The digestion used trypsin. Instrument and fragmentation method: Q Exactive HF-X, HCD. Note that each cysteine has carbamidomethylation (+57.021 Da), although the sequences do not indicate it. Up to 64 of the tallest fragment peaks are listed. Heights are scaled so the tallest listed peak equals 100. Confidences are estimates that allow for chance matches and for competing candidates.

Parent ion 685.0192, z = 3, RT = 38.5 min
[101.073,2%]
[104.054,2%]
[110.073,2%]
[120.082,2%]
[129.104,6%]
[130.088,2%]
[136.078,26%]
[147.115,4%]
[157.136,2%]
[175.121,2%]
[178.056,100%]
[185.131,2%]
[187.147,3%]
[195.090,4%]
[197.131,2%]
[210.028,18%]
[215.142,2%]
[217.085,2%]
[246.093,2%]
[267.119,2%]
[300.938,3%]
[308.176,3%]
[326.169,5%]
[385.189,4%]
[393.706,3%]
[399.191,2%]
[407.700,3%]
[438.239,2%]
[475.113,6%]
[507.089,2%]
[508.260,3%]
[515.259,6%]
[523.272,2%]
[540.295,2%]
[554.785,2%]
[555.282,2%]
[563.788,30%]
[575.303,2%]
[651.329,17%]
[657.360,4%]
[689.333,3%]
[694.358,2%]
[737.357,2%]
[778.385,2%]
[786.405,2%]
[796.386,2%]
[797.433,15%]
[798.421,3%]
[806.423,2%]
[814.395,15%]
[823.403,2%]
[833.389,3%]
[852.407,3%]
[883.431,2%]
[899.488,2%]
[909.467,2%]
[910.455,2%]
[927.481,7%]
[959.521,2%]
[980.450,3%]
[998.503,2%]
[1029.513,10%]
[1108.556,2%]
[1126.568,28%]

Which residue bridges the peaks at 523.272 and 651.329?
Gap: 128.057 | Match: glutamine (Q) | Residue mass: 128.059

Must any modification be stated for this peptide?
No modification to report.

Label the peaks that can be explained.
* 147.12 = y1 +K
* 438.24 = y3 +YQ
* 575.30 = y4 +H
* 833.39 = y6 +EE
* 1029.51 = y8 +PV
* 515.26 = y8^2
* 1126.57 = y9 +P
* 563.79 = y9^2
* 998.50 = y16^2
* 195.09 = b2 +GH
* 308.18 = b3 +L
* 523.27 = b5 +TN
* 651.33 = b6 +Q
* 326.17 = b6^2
* 814.40 = b7 +Y
* 407.70 = b7^2
* 927.48 = b8 +L
* 129.10 = y1-H2O
* 130.09 = y1-NH3
* 1108.56 = y9-H2O
* 554.79 = y9-H2O^2
* 796.39 = b7-H2O
* 399.19 = b7-NH3^2
* 909.47 = b8-H2O
* 910.46 = b8-NH3
* 786.41 = a7
* 899.49 = a8
* 187.15 = int(LT-CO)
* 197.13 = int(PV)
* 215.14 = int(LT)
* 689.33 = int(PPVEEH)
* 101.07 = Imm-Q
* 110.07 = Imm-H
* 136.08 = Imm-Y
* 555.28 = y9-H2O^2 isotope

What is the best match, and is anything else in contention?
GHLTNQYLPPVEEHYQK, very high, 99%

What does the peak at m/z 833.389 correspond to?
The peak at m/z 833.389 comes from y6, that is, the last 6 residues (EEHYQK), charge 1+.